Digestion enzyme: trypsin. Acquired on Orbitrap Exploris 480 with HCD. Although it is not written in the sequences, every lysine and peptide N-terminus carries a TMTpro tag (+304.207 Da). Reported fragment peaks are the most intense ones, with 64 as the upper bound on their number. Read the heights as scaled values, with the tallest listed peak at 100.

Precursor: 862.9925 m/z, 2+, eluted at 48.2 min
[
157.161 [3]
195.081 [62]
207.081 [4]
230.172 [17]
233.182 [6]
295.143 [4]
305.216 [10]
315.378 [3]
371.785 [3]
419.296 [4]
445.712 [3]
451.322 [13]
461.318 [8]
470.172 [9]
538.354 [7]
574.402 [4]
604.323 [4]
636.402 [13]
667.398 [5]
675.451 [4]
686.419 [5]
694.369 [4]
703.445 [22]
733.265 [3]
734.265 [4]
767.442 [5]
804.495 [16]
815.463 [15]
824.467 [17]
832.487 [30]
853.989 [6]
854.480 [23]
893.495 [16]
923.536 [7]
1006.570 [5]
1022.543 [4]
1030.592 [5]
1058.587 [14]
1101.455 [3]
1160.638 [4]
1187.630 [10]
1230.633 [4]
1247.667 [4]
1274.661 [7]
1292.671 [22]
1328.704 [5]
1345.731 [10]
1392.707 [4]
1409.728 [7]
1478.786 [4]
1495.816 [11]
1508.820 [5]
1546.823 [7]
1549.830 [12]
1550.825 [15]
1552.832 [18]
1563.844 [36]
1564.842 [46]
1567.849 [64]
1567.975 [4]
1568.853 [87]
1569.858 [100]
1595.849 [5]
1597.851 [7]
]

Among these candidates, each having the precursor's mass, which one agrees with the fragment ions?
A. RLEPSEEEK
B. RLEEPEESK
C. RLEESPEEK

Candidate B, RLEEPEESK.

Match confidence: secure, 99%
Ions assigned:
  305.22 whole tag
  451.32 y1
  461.32 b1
  538.35 y2
  574.40 b2
  667.40 y3
  675.45 a3
  686.42 b3-17
  703.45 b3
  804.50 a4
  815.46 b4-17
  832.49 b4
  853.99 p-18^2
  854.48 p-17^2
  893.50 y5
  1022.54 y6
  1030.59 a6
  1058.59 b6
  1187.63 b7
  1274.66 b8